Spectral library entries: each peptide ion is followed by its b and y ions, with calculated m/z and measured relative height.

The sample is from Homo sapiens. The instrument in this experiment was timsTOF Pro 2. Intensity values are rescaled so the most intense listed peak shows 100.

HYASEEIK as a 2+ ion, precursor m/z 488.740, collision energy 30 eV
[260.197,66] "y2"
[301.130,47] "b2"
[372.167,52] "b3"
[389.239,24] "y3"
[459.199,38] "b4"
[518.282,20] "y4"
[588.241,70] "b5"
[605.314,65] "y5"
[676.351,100] "y6"
[717.284,83] "b6"
[830.368,30] "b7"
[839.415,45] "y7"

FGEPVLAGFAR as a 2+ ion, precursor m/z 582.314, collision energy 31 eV
[205.097,9] "b2"
[334.140,3] "b3"
[393.224,7] "y3"
[431.193,8] "b4"
[450.246,21] "y4"
[521.283,42] "y5"
[530.261,9] "b5"
[634.367,56] "y6"
[643.345,5] "b6"
[714.382,6] "b7"
[733.436,13] "y7"
[771.404,4] "b8"
[830.488,100] "y8"
[959.531,11] "y9"
[1016.552,12] "y10"

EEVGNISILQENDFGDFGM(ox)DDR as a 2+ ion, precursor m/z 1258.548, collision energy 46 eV
[609.230,80] "y5"
[642.309,93] "b6"
[729.341,98] "b7"
[756.298,100] "y6"
[842.425,87] "b8"
[871.325,22] "y7"
[928.346,87] "y8"
[955.509,78] "b9"
[1075.415,51] "y9"
[1433.527,87] "y12"

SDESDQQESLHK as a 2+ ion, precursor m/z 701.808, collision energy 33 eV
[613.330,78] "y5"
[741.389,66] "y6"
[790.285,100] "b7"
[869.448,76] "y7"
[919.328,98] "b8"
[1071.506,24] "y9"

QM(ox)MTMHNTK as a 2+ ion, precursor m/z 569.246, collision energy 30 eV
[248.160,24] "y2"
[362.203,36] "y3"
[407.142,32] "b3"
[499.262,100] "y4"
[630.303,11] "y5"
[639.230,18] "b5"
[731.350,31] "y6"
[776.289,17] "b6"
[862.391,18] "y7"
[890.332,10] "b7"
[1009.426,15] "y8"

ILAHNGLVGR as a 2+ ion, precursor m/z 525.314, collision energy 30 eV
[227.175,54] "b2"
[331.209,15] "y3"
[435.271,28] "b4"
[444.293,39] "y4"
[501.314,47] "y5"
[549.314,30] "b5"
[615.357,57] "y6"
[719.420,47] "b7"
[752.416,100] "y7"
[818.488,27] "b8"
[823.453,41] "y8"
[875.510,6] "b9"
[936.537,12] "y9"